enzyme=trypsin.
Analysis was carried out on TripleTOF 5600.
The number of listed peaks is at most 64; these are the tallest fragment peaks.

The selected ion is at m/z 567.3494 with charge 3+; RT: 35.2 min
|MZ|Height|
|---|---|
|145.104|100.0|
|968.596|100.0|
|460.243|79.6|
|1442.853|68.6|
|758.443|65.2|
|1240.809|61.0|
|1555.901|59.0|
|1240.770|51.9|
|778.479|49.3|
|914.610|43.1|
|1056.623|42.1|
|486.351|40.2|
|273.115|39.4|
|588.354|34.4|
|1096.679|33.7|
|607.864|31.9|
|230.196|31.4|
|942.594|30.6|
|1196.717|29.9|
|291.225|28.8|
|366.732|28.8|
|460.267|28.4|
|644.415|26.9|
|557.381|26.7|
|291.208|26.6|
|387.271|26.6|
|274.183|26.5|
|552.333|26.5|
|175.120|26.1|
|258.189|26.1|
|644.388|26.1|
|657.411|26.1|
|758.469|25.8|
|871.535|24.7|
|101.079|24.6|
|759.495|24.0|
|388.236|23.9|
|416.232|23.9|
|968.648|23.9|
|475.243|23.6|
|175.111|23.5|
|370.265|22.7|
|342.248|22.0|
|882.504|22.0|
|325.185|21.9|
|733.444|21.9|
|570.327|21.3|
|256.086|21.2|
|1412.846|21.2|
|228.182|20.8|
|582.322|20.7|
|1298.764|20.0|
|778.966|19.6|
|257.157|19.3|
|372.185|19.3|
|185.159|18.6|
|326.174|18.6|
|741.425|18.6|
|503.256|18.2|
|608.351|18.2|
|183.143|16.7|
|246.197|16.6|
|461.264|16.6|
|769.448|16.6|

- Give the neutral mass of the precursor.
  By the relation M = (m/z − 1.00728) × 3, M is 1699.026 Da.

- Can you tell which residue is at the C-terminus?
  That is arginine (R).

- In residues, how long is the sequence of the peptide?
  A total of 13 residues.

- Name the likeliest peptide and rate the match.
  [iTRAQ4plex]-ISDK[iTRAQ4plex]PINSAVLVR
Assignment confidence: confident
Other candidates: none

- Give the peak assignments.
  968.596 -> y9+ | 1442.853 -> y12+ | 758.443 -> y7+ | 1240.770 -> y10+ | 1056.623 -> b7+ | 486.351 -> y4+ | 607.864 -> b9++ | 230.196 -> a1+ | 942.594 -> b6+ | 1196.717 -> b9-H2O+ | 366.732 -> b4++ | 644.415 -> y6+ | 557.381 -> y5+ | 387.271 -> y3+ | 274.183 -> y2+ | 175.120 -> y1+ | 258.189 -> b1+ | 871.535 -> y8+ | 257.157 -> y2-NH3+ | 741.425 -> y7-NH3+

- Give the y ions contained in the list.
  y1, y2, y3, y4, y5, y6, y7, y8, y9, y10 and y12.

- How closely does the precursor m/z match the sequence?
  Against the calculated m/z of 567.3485, the error is +1.6 ppm.

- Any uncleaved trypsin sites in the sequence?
  The peptide contains none.

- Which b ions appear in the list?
  b1, b4, b6, b7 and b9.